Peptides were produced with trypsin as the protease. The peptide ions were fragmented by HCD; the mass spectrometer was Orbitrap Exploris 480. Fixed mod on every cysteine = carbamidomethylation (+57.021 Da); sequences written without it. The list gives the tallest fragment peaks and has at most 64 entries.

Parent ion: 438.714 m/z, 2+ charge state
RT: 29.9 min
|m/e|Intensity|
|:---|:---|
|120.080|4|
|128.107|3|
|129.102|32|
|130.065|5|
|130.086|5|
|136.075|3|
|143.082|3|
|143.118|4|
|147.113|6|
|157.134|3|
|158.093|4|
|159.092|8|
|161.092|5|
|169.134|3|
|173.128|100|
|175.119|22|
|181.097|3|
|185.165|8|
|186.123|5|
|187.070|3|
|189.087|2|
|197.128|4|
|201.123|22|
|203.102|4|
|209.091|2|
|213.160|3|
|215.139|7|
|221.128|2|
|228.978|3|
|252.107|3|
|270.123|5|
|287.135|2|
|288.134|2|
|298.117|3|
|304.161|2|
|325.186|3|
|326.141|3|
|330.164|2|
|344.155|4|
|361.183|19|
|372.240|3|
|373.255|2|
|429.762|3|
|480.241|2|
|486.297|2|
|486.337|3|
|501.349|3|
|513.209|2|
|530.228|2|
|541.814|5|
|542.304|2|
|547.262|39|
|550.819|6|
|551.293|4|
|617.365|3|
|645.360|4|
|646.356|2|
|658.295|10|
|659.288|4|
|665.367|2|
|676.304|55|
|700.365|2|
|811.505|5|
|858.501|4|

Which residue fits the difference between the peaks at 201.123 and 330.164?
Here the gap is 129.041, a match for glutamate (E) with its residue mass of 129.043.

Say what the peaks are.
{"175.119": "y1+", "304.161": "y2+", "361.183": "y3+", "547.262": "y4+", "676.304": "y5+", "201.123": "b2+", "330.164": "b3+", "158.093": "y1-NH3+", "287.135": "y2-NH3+", "344.155": "y3-NH3+", "658.295": "y5-H2O+", "173.128": "a2+", "187.070": "int(GE)", "159.092": "imm W"}

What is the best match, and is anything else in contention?
SLEWGER
Assignment confidence: 0.99

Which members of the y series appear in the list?
y1, y2, y3, y4 and y5.

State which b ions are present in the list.
b2 and b3.

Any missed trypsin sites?
No.